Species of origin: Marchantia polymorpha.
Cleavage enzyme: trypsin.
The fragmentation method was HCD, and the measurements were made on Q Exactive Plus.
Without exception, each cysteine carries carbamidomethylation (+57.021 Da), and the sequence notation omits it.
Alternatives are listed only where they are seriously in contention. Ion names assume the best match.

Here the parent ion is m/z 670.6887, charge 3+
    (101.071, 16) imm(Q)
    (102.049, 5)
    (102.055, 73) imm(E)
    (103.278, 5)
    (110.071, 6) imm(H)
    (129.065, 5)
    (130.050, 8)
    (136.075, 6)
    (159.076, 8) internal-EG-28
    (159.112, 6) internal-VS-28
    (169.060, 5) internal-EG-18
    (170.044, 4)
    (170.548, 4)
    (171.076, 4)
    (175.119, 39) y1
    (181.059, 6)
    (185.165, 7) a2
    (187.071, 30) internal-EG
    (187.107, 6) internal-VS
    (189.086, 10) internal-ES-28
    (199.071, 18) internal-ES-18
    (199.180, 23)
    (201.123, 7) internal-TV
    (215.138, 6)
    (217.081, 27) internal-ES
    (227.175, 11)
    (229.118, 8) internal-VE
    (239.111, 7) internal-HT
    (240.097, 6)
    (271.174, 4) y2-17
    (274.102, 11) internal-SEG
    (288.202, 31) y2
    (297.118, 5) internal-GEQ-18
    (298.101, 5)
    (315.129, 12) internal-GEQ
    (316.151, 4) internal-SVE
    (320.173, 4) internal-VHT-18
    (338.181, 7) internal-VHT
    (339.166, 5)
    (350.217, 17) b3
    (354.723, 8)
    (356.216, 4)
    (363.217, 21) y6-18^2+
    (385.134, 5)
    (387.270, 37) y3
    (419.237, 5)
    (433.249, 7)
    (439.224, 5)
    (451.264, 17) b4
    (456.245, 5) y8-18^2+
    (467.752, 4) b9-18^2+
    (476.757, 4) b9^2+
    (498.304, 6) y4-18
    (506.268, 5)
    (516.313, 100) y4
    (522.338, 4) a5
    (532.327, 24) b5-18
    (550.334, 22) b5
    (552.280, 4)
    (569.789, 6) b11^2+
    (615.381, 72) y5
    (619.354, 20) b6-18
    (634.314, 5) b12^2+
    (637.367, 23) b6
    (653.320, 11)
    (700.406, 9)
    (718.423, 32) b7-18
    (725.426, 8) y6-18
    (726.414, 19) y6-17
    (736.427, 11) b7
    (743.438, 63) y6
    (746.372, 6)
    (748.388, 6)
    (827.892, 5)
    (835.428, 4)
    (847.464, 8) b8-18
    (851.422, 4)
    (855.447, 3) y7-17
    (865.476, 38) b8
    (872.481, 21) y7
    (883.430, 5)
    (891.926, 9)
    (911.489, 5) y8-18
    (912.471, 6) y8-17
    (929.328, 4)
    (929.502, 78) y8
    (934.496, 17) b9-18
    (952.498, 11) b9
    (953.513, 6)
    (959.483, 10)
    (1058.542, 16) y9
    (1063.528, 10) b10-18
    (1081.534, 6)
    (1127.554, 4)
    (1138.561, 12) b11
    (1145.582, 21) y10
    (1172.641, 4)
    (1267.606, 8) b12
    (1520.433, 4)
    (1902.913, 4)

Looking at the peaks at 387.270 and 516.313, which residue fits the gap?
gap=129.043; residue=glutamate (E); residue mass=129.043

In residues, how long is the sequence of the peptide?
A total of 18 residues.

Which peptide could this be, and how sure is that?
IVHTVSVESEGEQVEVLR
Probability correct: 99%

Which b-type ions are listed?
b3, b4, b5, b6, b7, b8, b9, b11 and b12.